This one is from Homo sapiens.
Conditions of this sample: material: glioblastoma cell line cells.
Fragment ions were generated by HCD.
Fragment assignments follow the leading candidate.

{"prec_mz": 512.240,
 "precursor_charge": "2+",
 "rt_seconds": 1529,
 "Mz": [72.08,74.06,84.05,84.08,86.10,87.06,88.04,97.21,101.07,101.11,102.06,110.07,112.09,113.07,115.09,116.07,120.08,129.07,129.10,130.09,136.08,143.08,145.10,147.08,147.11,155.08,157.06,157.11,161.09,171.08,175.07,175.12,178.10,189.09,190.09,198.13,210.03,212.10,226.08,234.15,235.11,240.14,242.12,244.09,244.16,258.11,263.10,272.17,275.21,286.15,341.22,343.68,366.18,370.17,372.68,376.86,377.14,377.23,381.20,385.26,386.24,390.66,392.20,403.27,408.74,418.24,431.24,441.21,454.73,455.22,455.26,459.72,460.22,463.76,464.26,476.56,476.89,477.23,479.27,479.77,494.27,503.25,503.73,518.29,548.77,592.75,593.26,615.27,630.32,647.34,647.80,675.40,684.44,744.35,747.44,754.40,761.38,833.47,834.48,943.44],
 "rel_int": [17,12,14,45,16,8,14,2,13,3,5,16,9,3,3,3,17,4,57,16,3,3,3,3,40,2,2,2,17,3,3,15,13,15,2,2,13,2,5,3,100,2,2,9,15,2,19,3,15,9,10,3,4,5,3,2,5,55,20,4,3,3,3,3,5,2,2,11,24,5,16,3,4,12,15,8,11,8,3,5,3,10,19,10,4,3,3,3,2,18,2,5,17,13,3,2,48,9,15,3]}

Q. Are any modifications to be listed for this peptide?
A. No, none to report.

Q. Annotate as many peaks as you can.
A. {"E-H2O immonium": 84.05, "K-NH3 immonium": 84.08, "N immonium": 87.06, "a(1)": 88.04, "Q immonium": 101.07, "K immonium": 101.11, "E immonium": 102.06, "F immonium": 120.08, "y(1)-H2O": 129.10, "y(1)-NH3": 130.09, "y(1)": 147.11, "a(2)": 235.11, "b(2)": 263.10, "y(2)": 275.21, "y(6)-NH3++": 372.68, "b(3)": 377.14, "y(6)++": 381.20, "y(3)-H2O": 385.26, "y(3)-NH3": 386.24, "y(3)": 403.27, "y(7)++": 454.73, "parent-NH3++": 503.73, "y(4)": 518.29, "y(5)": 647.34, "y(6)-NH3": 744.35, "y(6)": 761.38}

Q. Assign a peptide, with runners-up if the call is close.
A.
  DFNEDQKK (confident, 99%)